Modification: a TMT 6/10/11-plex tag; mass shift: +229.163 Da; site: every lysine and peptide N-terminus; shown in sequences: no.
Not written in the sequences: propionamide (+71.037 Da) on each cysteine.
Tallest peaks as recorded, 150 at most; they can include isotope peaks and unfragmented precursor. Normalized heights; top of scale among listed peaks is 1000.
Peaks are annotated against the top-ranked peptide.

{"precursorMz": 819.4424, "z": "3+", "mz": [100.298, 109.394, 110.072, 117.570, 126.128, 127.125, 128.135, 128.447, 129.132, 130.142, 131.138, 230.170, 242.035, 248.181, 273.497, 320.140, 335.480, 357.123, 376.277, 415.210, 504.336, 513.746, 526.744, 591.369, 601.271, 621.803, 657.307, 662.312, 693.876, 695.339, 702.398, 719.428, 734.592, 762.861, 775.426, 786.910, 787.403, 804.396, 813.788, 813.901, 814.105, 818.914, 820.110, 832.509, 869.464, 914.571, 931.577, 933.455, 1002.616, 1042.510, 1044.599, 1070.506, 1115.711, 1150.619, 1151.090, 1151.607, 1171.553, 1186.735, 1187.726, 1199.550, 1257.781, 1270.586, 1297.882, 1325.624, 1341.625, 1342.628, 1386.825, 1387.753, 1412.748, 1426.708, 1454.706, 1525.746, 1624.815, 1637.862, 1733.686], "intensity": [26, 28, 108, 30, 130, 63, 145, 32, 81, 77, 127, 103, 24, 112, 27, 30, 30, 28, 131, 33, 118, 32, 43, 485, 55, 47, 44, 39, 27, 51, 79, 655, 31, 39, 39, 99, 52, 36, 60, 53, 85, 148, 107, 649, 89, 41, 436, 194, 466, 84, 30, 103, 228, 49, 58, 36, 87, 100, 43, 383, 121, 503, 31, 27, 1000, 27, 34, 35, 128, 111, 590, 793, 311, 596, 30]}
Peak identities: 1341.625 is b9 | 1525.746 is b11 | 719.428 is y4 | 832.509 is y5 | 1454.706 is b10 | 1270.586 is b8 | 591.369 is y3 | 1002.616 is y7 | 931.577 is y6 | 1199.550 is b7 | 1624.815 is b12 | 1115.711 is y8 | 933.455 is b5 | 128.135 is reporter ion | 376.277 is y1 | 126.128 is reporter ion | 131.138 is reporter ion | 1257.781 is y10 | 504.336 is y2 | 1426.708 is a10 | 110.072 is immonium H | 230.170 is whole tag | 1070.506 is b6 | 1186.735 is y9 | 869.464 is b13 2+ | 1171.553 is a7 | 1042.510 is a6 | 129.132 is reporter ion | 702.398 is y4-NH3 | 130.142 is reporter ion | 127.125 is reporter ion | 695.339 is b3 | 662.312 is b9-H2O 2+ | 804.396 is b12-NH3 2+ | 1386.825 is y11 | 1342.628 is b9 isotope
Possible sequences:
1. QYCHTHEAALAVIQSQK (high, 99%)
Elemental formula: C102[13C]8H176N28[15N]2O31S; Calculated mass: 2455.3048 Da; Protein's organism: Mus musculus

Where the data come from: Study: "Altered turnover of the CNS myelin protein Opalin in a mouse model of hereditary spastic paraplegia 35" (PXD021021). Origin (species): Mus musculus. The study asks how loss of fatty acid 2-hydroxylase (FA2H), the cause of spastic paraplegia 35, changes the protein make-up of central nervous system myelin. Brain myelin from wild-type and FA2H knockout mice aged 6, 13 and 17 months was compared by TMT-labelled quantitative proteomics. The sample: material: brain myelin; mixed conditions: wild type and FA2H knockout at 6, 13 and 17 months. Proteins were proteolysed with trypsin. Recorded on LTQ Orbitrap Velos. Fragment peaks have been charge-reduced to 1+ wherever their charge could be determined.